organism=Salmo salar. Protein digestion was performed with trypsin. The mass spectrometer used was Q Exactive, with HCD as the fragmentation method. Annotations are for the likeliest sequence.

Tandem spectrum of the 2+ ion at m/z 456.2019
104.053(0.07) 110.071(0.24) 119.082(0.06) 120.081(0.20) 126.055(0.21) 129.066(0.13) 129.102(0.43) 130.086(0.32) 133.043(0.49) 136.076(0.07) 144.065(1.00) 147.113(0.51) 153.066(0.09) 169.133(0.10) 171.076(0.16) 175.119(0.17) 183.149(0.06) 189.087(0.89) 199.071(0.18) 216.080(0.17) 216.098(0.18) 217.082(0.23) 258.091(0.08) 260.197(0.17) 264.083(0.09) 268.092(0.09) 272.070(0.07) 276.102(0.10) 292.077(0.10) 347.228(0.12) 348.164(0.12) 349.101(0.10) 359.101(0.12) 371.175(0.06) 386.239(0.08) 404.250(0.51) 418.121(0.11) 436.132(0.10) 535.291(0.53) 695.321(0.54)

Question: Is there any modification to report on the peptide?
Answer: The answer is yes: carbamidomethylation on C3.

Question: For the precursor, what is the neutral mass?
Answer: 910.389 Da, found by subtracting 1.00728 from the m/z and multiplying the difference by 2.

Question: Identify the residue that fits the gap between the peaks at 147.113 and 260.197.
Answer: Gap: 113.084 | Match: leucine or isoleucine (L/I) | Residue mass: 113.084

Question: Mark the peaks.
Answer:
147.113: y1+
260.197: y2+
347.228: y3+
404.250: y4+
535.291: y5+
695.321: y6+
348.164: y6++
217.082: b2+
129.102: y1-H2O+
130.086: y1-NH3+
386.239: y4-H2O+
199.071: b2-H2O+
359.101: b3-H2O+
189.087: a2+
258.091: internal MGS-H2O
264.083: internal C[Carbamidomethyl]M-CO
276.102: internal MGS
292.077: internal C[Carbamidomethyl]M
349.101: internal C[Carbamidomethyl]MG
436.132: internal C[Carbamidomethyl]MGS
104.053: imm. M
133.043: imm. C(cam)

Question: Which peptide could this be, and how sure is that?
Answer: DTC[Carbamidomethyl]MGSLK
How sure: 0.99

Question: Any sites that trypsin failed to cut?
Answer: No.